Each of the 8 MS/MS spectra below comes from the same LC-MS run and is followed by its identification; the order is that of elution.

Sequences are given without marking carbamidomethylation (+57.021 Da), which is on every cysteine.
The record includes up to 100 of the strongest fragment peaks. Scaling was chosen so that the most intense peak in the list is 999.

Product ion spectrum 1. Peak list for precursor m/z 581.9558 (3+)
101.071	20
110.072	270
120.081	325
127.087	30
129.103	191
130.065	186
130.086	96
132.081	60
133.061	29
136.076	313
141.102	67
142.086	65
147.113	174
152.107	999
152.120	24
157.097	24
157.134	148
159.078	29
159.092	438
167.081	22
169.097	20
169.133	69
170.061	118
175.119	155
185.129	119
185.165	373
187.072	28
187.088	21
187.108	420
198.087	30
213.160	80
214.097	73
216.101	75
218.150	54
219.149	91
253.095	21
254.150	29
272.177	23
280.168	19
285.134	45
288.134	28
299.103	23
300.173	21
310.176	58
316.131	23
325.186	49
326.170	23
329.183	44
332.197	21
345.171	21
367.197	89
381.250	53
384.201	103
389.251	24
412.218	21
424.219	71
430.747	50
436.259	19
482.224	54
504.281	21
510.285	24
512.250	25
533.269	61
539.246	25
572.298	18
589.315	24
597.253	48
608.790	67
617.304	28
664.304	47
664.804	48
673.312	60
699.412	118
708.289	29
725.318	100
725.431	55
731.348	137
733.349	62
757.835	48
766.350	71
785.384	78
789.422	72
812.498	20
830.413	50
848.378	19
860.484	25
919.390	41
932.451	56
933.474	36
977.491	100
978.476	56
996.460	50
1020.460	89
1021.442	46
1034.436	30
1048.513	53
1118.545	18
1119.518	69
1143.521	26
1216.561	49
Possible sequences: {"VLWEK[+68.0262]TGHWDNYK": "99%"}
Theoretical neutral mass: 1742.8417 Da | Intensity explained: 31% | Bonds covered: 8 of 12 | From protein: Threonine--tRNA ligase (thrS, Q8XE27) | Residues: 302-314 | Precursor neutral mass: 1742.846 Da
Fragment ions: 159.092 -> immonium W; 185.165 -> a2; 136.076 -> immonium Y; 110.072 -> immonium H; 129.103 -> y1-H2O; 147.113 -> y1; 130.086 -> y1-NH3; 1020.460 -> y8; 213.160 -> b2; 766.350 -> y11 2+; 424.219 -> y3; 608.790 -> y9 2+; 673.312 -> y10 2+; 310.176 -> y2; 757.835 -> y11-NH3 2+; 664.804 -> y10-NH3 2+; 664.304 -> y10-H2O 2+; 539.246 -> y4; 512.250 -> internal WEK[+68.0262]

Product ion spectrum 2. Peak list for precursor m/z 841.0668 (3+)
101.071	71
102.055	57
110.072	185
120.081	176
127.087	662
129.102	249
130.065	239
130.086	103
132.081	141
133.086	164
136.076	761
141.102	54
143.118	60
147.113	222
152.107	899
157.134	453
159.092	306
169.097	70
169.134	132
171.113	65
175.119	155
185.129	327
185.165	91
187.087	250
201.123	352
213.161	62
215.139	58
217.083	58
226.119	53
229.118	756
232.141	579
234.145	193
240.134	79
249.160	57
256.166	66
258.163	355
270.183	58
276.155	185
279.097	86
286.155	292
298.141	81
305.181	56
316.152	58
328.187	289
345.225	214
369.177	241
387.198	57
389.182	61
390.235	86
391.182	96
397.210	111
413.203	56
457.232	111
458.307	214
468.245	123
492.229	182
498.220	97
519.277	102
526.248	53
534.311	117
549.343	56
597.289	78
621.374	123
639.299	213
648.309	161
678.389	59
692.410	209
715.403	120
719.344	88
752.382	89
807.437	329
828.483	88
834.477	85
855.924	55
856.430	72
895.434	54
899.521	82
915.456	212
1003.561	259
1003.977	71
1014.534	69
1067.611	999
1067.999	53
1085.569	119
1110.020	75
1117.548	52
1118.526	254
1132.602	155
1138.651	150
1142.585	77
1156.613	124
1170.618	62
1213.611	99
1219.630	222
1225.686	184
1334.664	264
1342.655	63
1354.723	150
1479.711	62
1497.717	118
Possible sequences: {"VWTESEK[+68.0262]NHEAGGIYLFTDEK": "99%"}
Theoretical neutral mass: 2520.1809 Da | Intensity explained: 25% | Bonds covered: 12 of 20 | From protein: Putative monooxygenase YdhR (ydhR, P0ACX3) | Residues: 40-60 | Precursor neutral mass: 2520.179 Da
Fragment ions: 136.076 -> immonium Y; 258.163 -> a2; 159.092 -> immonium W; 286.155 -> b2; 1118.526 -> y19 2+; 187.087 -> y3-H2O 2+; 129.102 -> y1-H2O; 147.113 -> y1; 639.299 -> y5; 276.155 -> y2; 110.072 -> immonium H; 492.229 -> y4; 120.081 -> immonium F; 130.086 -> y1-NH3; 1213.611 -> y11; 391.182 -> y3; 752.382 -> y6; 1110.020 -> y19-NH3 2+; 1342.655 -> y12; 1479.711 -> y13; 102.055 -> immonium E; 413.203 -> internal SEK[+68.0262]; 895.434 -> y15 2+; 1067.999 -> y18 2+

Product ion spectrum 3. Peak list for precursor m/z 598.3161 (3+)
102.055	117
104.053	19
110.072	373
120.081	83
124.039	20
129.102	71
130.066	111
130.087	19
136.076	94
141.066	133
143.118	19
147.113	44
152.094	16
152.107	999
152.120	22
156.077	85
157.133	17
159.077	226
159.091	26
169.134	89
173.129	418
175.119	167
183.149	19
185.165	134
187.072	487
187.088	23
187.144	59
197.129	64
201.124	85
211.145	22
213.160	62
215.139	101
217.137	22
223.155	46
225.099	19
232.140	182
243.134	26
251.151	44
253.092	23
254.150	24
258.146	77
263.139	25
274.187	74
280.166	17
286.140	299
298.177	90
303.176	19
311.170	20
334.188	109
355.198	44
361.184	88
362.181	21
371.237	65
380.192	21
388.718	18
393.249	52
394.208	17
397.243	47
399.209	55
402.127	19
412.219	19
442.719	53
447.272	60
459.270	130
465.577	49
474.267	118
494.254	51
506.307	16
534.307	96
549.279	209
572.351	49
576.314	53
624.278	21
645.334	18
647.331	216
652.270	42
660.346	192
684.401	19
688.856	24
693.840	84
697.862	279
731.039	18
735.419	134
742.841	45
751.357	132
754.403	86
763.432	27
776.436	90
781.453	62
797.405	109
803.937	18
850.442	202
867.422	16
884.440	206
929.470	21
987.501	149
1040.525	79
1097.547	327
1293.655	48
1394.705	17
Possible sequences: {"GEVITK[+68.0262]GGVSHWLEGR": "99%"}
Theoretical neutral mass: 1791.9268 Da | Intensity explained: 51% | Bonds covered: 13 of 15 | From protein: Uncharacterized protein YffS (yffS, P76550) | Residues: 46-61 | Precursor neutral mass: 1791.926 Da
Fragment ions: 187.072 -> b2; 110.072 -> immonium H; 1097.547 -> y10; 286.140 -> b3; 697.862 -> y12 2+; 159.077 -> a2; 647.331 -> y11 2+; 549.279 -> y10 2+; 884.440 -> y7; 660.346 -> y5; 232.140 -> y2; 175.119 -> y1; 185.165 -> internal VI-CO; 474.267 -> y4; 102.055 -> immonium E; 797.405 -> y6; 215.139 -> internal IT; 298.177 -> internal TK[+68.0262]; 361.184 -> y3; 754.403 -> y13 2+; 1040.525 -> y9; 258.146 -> a3; 197.129 -> internal IT-H2O; 213.160 -> internal VI; 187.144 -> internal IT-CO; 399.209 -> y6 2+; 442.719 -> y7 2+; 1293.655 -> y11; 355.198 -> internal TK[+68.0262]G; 243.134 -> internal LE; 159.091 -> immonium W; 254.150 -> internal K[+68.0262]G; 688.856 -> y12-H2O 2+; 311.170 -> internal K[+68.0262]GG; 225.099 -> internal SH; 412.219 -> internal TK[+68.0262]GG; 803.937 -> y14 2+; 1394.705 -> y12; 280.166 -> internal TK[+68.0262]-H2O

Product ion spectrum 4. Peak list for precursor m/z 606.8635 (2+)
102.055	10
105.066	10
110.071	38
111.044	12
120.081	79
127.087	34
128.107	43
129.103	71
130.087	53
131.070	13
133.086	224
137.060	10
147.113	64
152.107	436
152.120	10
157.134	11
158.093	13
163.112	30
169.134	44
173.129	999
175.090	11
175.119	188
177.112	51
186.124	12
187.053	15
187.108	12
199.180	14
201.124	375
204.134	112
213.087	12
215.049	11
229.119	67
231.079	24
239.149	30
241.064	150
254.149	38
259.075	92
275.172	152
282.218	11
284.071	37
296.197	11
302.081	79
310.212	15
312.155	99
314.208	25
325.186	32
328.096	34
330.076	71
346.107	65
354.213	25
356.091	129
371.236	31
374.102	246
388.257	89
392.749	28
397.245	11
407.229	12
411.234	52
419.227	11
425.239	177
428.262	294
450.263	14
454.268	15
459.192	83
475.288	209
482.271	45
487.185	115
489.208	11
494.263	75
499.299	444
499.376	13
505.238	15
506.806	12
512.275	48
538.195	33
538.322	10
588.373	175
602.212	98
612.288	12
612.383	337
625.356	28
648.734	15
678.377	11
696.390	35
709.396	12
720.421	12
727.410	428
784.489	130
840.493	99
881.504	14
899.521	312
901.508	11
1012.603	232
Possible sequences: {"SIIDK[+68.0262]LSLAGK": "99%"}
Theoretical neutral mass: 1211.7125 Da | Intensity explained: 41% | Bonds covered: 9 of 10 | From protein: Bacterial non-heme ferritin (ftnA, P0A9A0) | Residues: 136-146 | Precursor neutral mass: 1211.712 Da
Fragment ions: 173.129 -> a2; 201.124 -> b2; 899.521 -> y8; 1012.603 -> y9; 475.288 -> y5; 425.239 -> internal IDK[+68.0262]; 588.373 -> y6; 275.172 -> y3; 784.489 -> y7; 204.134 -> y2; 388.257 -> y4; 129.103 -> y1-H2O; 147.113 -> y1; 130.087 -> y1-NH3; 512.275 -> internal DK[+68.0262]LS; 392.749 -> y7 2+; 625.356 -> b5; 314.208 -> b3; 881.504 -> y8-H2O; 450.263 -> y8 2+; 187.108 -> y2-NH3; 506.806 -> y9 2+; 186.124 -> y2-H2O; 397.245 -> internal K[+68.0262]LS; 296.197 -> b3-H2O; 538.322 -> internal IIDK[+68.0262]

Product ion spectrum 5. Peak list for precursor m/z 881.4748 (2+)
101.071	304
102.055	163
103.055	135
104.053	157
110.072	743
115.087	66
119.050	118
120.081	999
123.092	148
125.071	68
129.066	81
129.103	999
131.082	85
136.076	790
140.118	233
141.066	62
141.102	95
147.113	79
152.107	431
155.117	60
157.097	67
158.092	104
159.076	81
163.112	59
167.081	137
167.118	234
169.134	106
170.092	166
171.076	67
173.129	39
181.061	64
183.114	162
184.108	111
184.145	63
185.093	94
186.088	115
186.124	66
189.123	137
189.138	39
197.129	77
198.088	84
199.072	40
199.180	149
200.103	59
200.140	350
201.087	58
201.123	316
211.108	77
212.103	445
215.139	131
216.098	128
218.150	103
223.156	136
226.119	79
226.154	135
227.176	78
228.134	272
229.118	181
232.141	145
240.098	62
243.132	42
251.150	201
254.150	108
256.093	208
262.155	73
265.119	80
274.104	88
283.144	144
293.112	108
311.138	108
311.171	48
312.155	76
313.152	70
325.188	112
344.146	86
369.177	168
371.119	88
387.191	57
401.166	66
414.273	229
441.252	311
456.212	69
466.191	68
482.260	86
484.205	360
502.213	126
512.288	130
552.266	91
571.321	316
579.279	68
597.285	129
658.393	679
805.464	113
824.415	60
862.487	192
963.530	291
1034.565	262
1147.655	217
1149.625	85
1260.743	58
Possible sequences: {"DLDGTILATGFPFK[+68.0262]AK": "99%"}
Theoretical neutral mass: 1760.9349 Da | Intensity explained: 40% | Bonds covered: 13 of 15 | From protein: Nus factor SuhB (suhB, P0ADG6) | Residues: 147-162 | Precursor neutral mass: 1760.935 Da
Fragment ions: 129.103 -> y1-H2O; 120.081 -> immonium F; 658.393 -> y5; 484.205 -> b5-H2O; 200.140 -> y2-H2O; 201.123 -> a2; 441.252 -> internal PFK[+68.0262]; 963.530 -> y8; 1034.565 -> y9; 414.273 -> y3; 1147.655 -> y10; 256.093 -> internal DGT-H2O; 862.487 -> y7; 229.118 -> b2; 512.288 -> internal PFK[+68.0262]A; 597.285 -> b6-H2O; 502.213 -> b5; 805.464 -> y6; 218.150 -> y2; 274.104 -> internal DGT; 344.146 -> b3; 147.113 -> y1; 211.108 -> b2-H2O; 401.166 -> b4; 1260.743 -> y11; 387.191 -> internal LDGT

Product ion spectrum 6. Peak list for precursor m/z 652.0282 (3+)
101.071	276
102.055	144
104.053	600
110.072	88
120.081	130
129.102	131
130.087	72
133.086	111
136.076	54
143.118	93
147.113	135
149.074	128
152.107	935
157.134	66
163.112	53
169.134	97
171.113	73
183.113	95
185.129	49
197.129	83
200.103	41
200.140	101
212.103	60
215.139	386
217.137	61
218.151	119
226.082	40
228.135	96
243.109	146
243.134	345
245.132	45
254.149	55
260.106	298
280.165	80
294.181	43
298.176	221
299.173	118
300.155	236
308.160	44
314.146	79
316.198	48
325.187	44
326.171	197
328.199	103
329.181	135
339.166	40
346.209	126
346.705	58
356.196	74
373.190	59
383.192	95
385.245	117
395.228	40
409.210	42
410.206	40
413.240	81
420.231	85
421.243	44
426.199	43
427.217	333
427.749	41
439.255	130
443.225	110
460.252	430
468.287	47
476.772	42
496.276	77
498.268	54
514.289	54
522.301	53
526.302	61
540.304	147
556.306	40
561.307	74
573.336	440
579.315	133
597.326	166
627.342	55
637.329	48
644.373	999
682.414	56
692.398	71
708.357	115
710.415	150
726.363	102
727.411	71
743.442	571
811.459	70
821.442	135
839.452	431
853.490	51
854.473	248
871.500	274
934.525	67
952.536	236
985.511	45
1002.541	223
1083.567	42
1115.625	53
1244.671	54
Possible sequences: {"IEGITK[+68.0262]EIMQVALNQAK": "99%"}
Theoretical neutral mass: 1953.0605 Da | Intensity explained: 76% | Bonds covered: 15 of 16 | From protein: Polyribonucleotide nucleotidyltransferase (pnp, Q8X9M3) | Residues: 511-527 | Precursor neutral mass: 1953.063 Da
Fragment ions: 644.373 -> y6; 104.053 -> immonium M; 743.442 -> y7; 573.336 -> y5; 839.452 -> b7; 460.252 -> y4; 215.139 -> a2; 243.134 -> b2; 427.217 -> internal TK[+68.0262]E; 260.106 -> internal MQ; 101.071 -> immonium Q; 871.500 -> y8; 854.473 -> y8-NH3; 952.536 -> b8; 300.155 -> b3; 1002.541 -> y9; 298.176 -> internal TK[+68.0262]; 326.171 -> internal K[+68.0262]E; 710.415 -> b6; 540.304 -> internal ITK[+68.0262]E; 243.109 -> internal NQ; 102.055 -> immonium E; 821.442 -> b7-H2O; 147.113 -> y1; 329.181 -> y3-NH3; 129.102 -> y1-H2O; 439.255 -> internal K[+68.0262]EI; 346.209 -> y3; 218.151 -> y2; 299.173 -> internal QVA; 385.245 -> a4; 443.225 -> y4-NH3; 328.199 -> y3-H2O; 200.140 -> y2-H2O; 228.135 -> internal QV; 143.118 -> internal GI-CO; 420.231 -> b7 2+; 413.240 -> b4; 280.165 -> internal TK[+68.0262]-H2O; 314.146 -> internal NQA; 496.276 -> b5-H2O; 171.113 -> internal GI; 130.087 -> y1-NH3; 692.398 -> b6-H2O; 811.459 -> a7; 934.525 -> b8-H2O; 157.134 -> internal AL-CO; 217.137 -> internal IM-CO; 373.190 -> internal IMQ; 346.705 -> b6-H2O 2+; 682.414 -> a6; 627.342 -> y6-NH3; 1244.671 -> y11; 514.289 -> b5; 1115.625 -> y10; 185.129 -> internal AL; 985.511 -> y9-NH3; 245.132 -> internal IM; 421.243 -> internal K[+68.0262]EI-H2O; 308.160 -> internal K[+68.0262]E-H2O; 409.210 -> internal TK[+68.0262]E-H2O; 476.772 -> b8 2+; 1083.567 -> b9; 200.103 -> internal QA; 556.306 -> y5-NH3; 395.228 -> b4-H2O

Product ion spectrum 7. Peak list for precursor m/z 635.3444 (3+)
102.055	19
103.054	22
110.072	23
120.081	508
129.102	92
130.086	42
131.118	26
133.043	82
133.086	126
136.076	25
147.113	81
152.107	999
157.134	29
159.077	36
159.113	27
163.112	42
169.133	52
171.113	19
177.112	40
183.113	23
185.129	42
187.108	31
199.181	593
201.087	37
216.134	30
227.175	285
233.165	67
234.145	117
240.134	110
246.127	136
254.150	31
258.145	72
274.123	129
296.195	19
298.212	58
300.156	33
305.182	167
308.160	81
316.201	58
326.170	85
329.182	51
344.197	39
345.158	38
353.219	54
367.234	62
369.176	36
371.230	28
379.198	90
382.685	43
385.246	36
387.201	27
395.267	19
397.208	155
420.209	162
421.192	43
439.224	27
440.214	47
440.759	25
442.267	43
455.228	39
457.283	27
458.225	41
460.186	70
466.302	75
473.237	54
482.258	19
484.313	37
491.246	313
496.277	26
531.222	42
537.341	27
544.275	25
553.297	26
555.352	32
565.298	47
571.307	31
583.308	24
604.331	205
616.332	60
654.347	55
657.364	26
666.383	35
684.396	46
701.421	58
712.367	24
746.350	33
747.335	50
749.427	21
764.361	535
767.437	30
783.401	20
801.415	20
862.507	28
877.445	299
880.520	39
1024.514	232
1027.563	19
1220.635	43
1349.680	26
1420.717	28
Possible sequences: {"IIASVAEK[+68.0262]FICIADASK": "99%"}
Theoretical neutral mass: 1903.0125 Da | Intensity explained: 72% | Bonds covered: 15 of 16 | From protein: Ribose-5-phosphate isomerase A (rpiA, P0A7Z2) | Residues: 105-121 | Precursor neutral mass: 1903.011 Da
Fragment ions: 199.181 -> a2; 764.361 -> y7; 120.081 -> immonium F; 491.246 -> y5; 877.445 -> y8; 227.175 -> b2; 1024.514 -> y9; 604.331 -> y6; 305.182 -> y3; 420.209 -> y4; 397.208 -> internal AEK[+68.0262]; 246.127 -> y5 2+; 274.123 -> internal IC; 234.145 -> y2; 240.134 -> internal ASV-H2O; 129.102 -> y1-H2O; 379.198 -> internal AEK[+68.0262]-H2O; 326.170 -> internal EK[+68.0262]; 133.043 -> immonium C(cam); 147.113 -> y1; 308.160 -> internal EK[+68.0262]-H2O; 466.302 -> b5-H2O; 258.145 -> internal ASV; 460.186 -> internal CIAD; 367.234 -> b4-H2O; 298.212 -> b3; 316.201 -> internal K[+68.0262]F-CO; 473.237 -> y5-H2O; 329.182 -> internal ASVA; 747.335 -> y7-NH3; 684.396 -> b7; 1220.635 -> y10; 421.192 -> internal FIC; 382.685 -> y7 2+; 185.129 -> internal IA; 130.086 -> y1-NH3; 344.197 -> internal K[+68.0262]F; 880.520 -> b8; 345.158 -> internal CIA; 201.087 -> internal AE; 484.313 -> b5; 159.077 -> internal AS; 385.246 -> b4; 666.383 -> b7-H2O; 746.350 -> y7-H2O; 300.156 -> internal VAE; 555.352 -> b6; 187.108 -> internal SV; 216.134 -> y2-H2O; 157.134 -> internal IA-CO; 862.507 -> b8-H2O; 1420.717 -> y12; 371.230 -> internal IASV; 457.283 -> internal K[+68.0262]FI; 537.341 -> b6-H2O; 439.224 -> y8 2+; 159.113 -> internal SV-CO; 496.277 -> internal VAEK[+68.0262]; 1349.680 -> y11; 544.275 -> internal AEK[+68.0262]F; 440.759 -> b8 2+; 171.113 -> internal VA; 102.055 -> immonium E

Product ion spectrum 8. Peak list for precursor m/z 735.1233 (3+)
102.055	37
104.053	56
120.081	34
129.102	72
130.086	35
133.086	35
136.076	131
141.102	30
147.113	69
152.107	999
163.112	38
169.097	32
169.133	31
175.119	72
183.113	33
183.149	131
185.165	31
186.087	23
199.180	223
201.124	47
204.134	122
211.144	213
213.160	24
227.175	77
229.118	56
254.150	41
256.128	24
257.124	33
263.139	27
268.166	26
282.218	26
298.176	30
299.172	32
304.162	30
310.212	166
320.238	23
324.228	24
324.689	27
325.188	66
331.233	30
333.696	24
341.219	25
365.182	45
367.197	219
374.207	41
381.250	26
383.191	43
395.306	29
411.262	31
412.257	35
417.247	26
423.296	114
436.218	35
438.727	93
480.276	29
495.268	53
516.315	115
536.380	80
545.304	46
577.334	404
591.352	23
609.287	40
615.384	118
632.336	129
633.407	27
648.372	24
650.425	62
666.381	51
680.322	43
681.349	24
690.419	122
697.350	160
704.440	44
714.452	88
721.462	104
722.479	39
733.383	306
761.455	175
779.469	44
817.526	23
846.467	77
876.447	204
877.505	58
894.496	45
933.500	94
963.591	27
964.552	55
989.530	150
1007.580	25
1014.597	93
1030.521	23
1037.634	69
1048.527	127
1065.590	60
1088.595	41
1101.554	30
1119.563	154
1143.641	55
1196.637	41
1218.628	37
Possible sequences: {"LIPLVILNALEGK[+68.0262]ALPIYGK": "99%"}
Theoretical neutral mass: 2202.3392 Da | Intensity explained: 33% | Bonds covered: 11 of 19 | From protein: dTDP-glucose 4,6-dehydratase 1 (rfbB, P37759) | Residues: 207-226 | Precursor neutral mass: 2202.348 Da
Fragment ions: 577.334 -> y5; 199.180 -> a2; 367.197 -> y3; 761.455 -> y7; 310.212 -> internal PLV; 136.076 -> immonium Y; 204.134 -> y2; 690.419 -> y6; 423.296 -> internal IPLV; 1014.597 -> y9; 536.380 -> b5; 227.175 -> b2; 129.102 -> y1-H2O; 147.113 -> y1; 325.188 -> internal GK[+68.0262]A; 650.425 -> internal PLVILN; 1143.641 -> y10; 365.182 -> internal EGK[+68.0262]-H2O; 383.191 -> internal EGK[+68.0262]; 374.207 -> internal PIY; 102.055 -> immonium E; 130.086 -> y1-NH3; 412.257 -> internal ILNA; 299.172 -> internal LNA; 381.250 -> internal K[+68.0262]AL; 341.219 -> internal ILN; 324.228 -> b3

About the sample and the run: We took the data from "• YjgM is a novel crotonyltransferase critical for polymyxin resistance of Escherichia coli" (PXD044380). The analysed material came from Escherichia coli. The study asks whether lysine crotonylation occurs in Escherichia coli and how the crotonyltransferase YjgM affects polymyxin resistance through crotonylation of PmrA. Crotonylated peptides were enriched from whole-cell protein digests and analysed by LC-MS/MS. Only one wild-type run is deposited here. Whole-cell protein digested with trypsin; crotonyl-lysine peptides enriched with anti-crotonyl resin; nanoLC on a 15 cm C18 column with a 40 min gradient; NSI Q Exactive Plus MS/MS. Sample conditions: material: whole-cell protein; genotype: wild type; extract: crotonyl-lysine peptide enrichment. Enzyme: trypsin. For these spectra the fragmentation method was HCD.